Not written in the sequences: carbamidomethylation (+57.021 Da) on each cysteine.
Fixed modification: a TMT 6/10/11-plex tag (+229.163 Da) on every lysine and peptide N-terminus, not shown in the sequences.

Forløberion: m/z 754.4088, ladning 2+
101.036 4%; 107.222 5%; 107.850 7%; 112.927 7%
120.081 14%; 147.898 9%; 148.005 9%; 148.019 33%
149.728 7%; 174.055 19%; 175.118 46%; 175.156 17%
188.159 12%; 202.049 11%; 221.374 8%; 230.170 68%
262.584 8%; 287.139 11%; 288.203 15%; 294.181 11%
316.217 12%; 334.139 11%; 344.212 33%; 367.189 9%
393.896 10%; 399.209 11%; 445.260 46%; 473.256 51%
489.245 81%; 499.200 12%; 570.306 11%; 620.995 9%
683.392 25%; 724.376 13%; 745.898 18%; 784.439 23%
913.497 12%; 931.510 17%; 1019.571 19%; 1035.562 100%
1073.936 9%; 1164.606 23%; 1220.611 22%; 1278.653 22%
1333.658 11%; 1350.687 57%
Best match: NEPLTFAW[+31.9898]LR, probability 90%
Modified residues: dioxidation on W8 | Calculated mass: 1506.8034 Da | Precursor error: -0.2 ppm | Matched intensity: 64% | Bonds covered: 8 of 9 | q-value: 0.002 | Source protein: ATP-dependent RNA helicase SUPV3L1, mitochondrial (Supv3l1, Q80YD1) | Location: 600-609 | Protein's organism: Mus musculus
Fragment assignments:
immonium F: 120.08
y(1): 175.12
intact tag: 230.17
y(2): 288.20
a(1): 316.22
b(1): 344.21
a(2): 445.26
b(2): 473.26
y(3)-NH3: 489.25
b(3): 570.31
b(4): 683.39
y(5): 724.38
p-NH3 2+: 745.90
b(5): 784.44
b(6)-H2O: 913.50
b(6): 931.51
y(8): 1035.56
y(9): 1164.61
b(8): 1220.61

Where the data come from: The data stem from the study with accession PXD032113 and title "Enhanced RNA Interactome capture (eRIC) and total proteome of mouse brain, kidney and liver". Species: Mus musculus. Experimental condition: strain: C57BL/6J; genotype: wild type. Cleavage enzyme: trypsin. Note that the instrument was Orbitrap Fusion Lumos.